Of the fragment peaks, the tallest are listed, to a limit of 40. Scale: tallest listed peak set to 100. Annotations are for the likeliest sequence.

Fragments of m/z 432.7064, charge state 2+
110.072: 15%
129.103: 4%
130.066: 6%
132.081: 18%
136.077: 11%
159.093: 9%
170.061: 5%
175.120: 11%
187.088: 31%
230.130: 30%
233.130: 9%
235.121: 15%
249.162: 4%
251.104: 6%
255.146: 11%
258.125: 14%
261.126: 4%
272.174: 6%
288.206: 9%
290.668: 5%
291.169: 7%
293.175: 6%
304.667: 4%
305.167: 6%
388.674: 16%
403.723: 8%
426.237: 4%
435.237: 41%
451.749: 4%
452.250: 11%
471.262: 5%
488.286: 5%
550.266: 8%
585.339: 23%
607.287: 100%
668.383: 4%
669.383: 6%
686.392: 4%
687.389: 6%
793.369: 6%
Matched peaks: 175.120 is y1, 272.174 is y2, 435.237 is y3, 550.266 is y4, 607.287 is y5, 793.369 is y6, 258.125 is b2, 255.146 is y2-17, 388.674 is y6-17^2, 230.130 is a2, 136.077 is imm. Y, 159.093 is imm. W
Candidate sequences:
* AWGDYPR (99%)
Chemical formula: C40H53N11O11 | Precursor mass error: +6.5 ppm | Bonds covered: 6 of 6 | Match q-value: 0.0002 | Order taken from the database: none
Probably mixed in: PYIPHTPAEIR (3+, m/z 431.91): 261.126 is b2, 288.206 is y2, 471.262 is b4, 488.286 is y4, 585.339 is y5, 686.392 is y6

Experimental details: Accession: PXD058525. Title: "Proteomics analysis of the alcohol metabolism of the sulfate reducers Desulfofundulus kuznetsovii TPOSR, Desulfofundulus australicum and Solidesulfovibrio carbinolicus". Conditions of this sample: material: cells; genotype: wild type; treatment: electron donor: ethanol; dose: 20 mM; medium: sulfate basal medium with cobalt and vitamin B12; time: mid-exponential phase. Enzyme: trypsin. MS instrument: Orbitrap Exploris 480 | fragmentation: HCD.